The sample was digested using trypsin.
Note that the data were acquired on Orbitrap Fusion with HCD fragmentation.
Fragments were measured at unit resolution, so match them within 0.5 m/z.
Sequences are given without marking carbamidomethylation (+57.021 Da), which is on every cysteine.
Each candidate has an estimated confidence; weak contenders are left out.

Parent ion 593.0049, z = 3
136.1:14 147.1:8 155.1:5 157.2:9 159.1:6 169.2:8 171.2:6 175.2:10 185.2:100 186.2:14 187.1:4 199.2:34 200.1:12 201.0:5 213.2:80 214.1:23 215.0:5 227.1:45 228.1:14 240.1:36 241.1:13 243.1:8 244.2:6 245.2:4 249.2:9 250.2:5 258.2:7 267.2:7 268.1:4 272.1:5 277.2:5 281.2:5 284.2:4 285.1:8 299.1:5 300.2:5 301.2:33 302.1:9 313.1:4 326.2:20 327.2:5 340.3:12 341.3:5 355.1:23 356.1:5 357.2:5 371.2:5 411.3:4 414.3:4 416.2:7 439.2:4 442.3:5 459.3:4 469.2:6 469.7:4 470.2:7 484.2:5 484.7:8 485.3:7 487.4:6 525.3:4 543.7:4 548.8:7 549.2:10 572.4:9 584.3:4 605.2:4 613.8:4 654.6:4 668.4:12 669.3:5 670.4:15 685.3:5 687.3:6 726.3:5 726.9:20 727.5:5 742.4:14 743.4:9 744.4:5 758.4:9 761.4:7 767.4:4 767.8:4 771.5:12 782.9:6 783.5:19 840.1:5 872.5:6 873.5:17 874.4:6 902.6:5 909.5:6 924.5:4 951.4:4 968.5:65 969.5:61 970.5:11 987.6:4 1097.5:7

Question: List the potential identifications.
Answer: VLLLLEKPEGPTADGPK
Est. probability: 0.99

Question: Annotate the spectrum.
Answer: y_1 at 147.1; a_2 at 185.2; b_2 at 213.2; y_2-17 at 227.1; y_3-17 at 284.2; y_3 at 301.2; b_3 at 326.2; y_4 at 416.2; y_5-18 at 469.2; y_5-17 at 470.2; y_10^2 or y_14^3 at 484.7; y_11^2 at 549.2; y_7-17 at 668.4; y_7-17 13C at 669.3; y_7 at 685.3; y_14^2 at 726.9; y_8 at 742.4; b_15-18^2 at 758.4; b_15^2 at 767.4; y_10 at 968.5

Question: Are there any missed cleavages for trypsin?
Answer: None were missed.

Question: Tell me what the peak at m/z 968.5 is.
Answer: The peak at m/z 968.5 is the ion y_10, which here means the last 10 residues (PEGPTADGPK), charge 1+.